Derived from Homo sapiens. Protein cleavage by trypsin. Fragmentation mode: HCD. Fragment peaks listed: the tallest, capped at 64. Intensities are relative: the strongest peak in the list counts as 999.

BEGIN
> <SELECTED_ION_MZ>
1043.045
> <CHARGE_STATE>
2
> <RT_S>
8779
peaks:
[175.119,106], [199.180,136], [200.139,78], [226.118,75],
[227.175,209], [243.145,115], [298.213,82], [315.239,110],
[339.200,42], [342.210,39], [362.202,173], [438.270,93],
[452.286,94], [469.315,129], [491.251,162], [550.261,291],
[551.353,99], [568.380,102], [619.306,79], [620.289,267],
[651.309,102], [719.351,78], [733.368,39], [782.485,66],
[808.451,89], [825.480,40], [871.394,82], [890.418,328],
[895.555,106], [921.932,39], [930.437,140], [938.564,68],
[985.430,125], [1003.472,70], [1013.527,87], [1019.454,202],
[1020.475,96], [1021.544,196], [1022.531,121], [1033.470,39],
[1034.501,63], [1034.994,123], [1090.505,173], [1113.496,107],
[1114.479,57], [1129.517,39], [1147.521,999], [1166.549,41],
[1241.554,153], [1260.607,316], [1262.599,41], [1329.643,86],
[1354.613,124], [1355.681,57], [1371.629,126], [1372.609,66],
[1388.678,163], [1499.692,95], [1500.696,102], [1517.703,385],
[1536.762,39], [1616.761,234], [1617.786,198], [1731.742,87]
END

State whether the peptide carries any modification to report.
Yes. On the peptide: carbamylation on K4.

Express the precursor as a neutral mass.
2084.075 Da, which is the difference m/z − 1.00728 multiplied by 2.

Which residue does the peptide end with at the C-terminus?
K (lysine).

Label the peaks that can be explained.
mz,ion
362.202,y3 +SQK
491.251,y4 +E
620.289,y5 +E
719.351,y6 +V
890.418,y8 +GN
1019.454,y9 +E
1090.505,y10 +A
1147.521,y11 +G
1260.607,y12 +L
1388.678,y13 +Q
1517.703,y14 +E
1616.761,y15 +V
227.175,b2 +LL
298.213,b3 +A
469.315,b4 +K(carb)
568.380,b5 +V
825.480,b7 +EQ
938.564,b8 +L
1129.517,y11-H2O
1371.629,y13-NH3
1499.692,y14-H2O
1500.696,y14-NH3
452.286,b4-NH3
551.353,b5-NH3
808.451,b7-NH3
199.180,a2
243.145,int AK(carb)
342.210,int AK(carb)V

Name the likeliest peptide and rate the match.
LLAK(carb)VEQLGAEGNVEESQK - high

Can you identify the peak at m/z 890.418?
That peak, m/z 890.418, is y8: the last 8 residues (GNVEESQK), charge 1+.